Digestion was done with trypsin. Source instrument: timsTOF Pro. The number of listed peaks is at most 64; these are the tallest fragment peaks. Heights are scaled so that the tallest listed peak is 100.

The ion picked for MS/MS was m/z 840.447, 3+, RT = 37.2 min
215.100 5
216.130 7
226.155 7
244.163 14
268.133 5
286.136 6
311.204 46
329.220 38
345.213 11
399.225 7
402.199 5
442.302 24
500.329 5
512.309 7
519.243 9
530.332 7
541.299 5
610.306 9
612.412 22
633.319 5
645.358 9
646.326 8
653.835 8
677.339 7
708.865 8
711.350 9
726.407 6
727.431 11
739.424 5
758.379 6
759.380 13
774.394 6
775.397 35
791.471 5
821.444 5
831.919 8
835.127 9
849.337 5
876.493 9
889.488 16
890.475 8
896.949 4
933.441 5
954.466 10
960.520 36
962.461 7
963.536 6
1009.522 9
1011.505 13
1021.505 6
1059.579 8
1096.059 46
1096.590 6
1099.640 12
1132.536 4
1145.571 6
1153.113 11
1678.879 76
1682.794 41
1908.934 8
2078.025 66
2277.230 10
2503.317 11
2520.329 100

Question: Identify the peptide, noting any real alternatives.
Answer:
1. SKIIGIDLGTTNSC(cam)VAIMDGKTPK	confident, 99%

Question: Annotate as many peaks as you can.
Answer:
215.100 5 ?
216.130 7 ?
226.155 7 y2-H2O
244.163 14 y2
268.133 5 ?
286.136 6 ?
311.204 46 b3-H2O
329.220 38 b3
345.213 11 y3
399.225 7 internal IGID
402.199 5 internal DGKT
442.302 24 b4
500.329 5 ?
512.309 7 ?
519.243 9 ?
530.332 7 y5
541.299 5 ?
610.306 9 y11++
612.412 22 b6
633.319 5 ?
645.358 9 y6
646.326 8 ?
653.835 8 y12++
677.339 7 ?
708.865 8 ?
711.350 9 ?
726.407 6 ?
727.431 11 b7
739.424 5 ?
758.379 6 y7-H2O
759.380 13 y7-NH3
774.394 6 ?
775.397 35 ?
791.471 5 ?
821.444 5 ?
831.919 8 ?
835.127 9 ?
849.337 5 ?
876.493 9 ?
889.488 16 y8
890.475 8 ?
896.949 4 y17++
933.441 5 ?
954.466 10 y18++
960.520 36 y9
962.461 7 ?
963.536 6 ?
1009.522 9 ?
1011.505 13 ?
1021.505 6 ?
1059.579 8 y10
1096.059 46 y21++
1096.590 6 ?
1099.640 12 b11
1132.536 4 ?
1145.571 6 ?
1153.113 11 ?
1678.879 76 ?
1682.794 41 ?
1908.934 8 ?
2078.025 66 y20
2277.230 10 ?
2503.317 11 ?
2520.329 100 ?

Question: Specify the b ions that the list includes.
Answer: b3, b4, b6, b7 and b11.

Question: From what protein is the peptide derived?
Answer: Chaperone protein DnaK (dnaK, P20442), residues 2 to 25.

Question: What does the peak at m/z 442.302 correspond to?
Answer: The ion b4 gives the peak at m/z 442.302; it corresponds to the first 4 residues (SKII), charge 1+.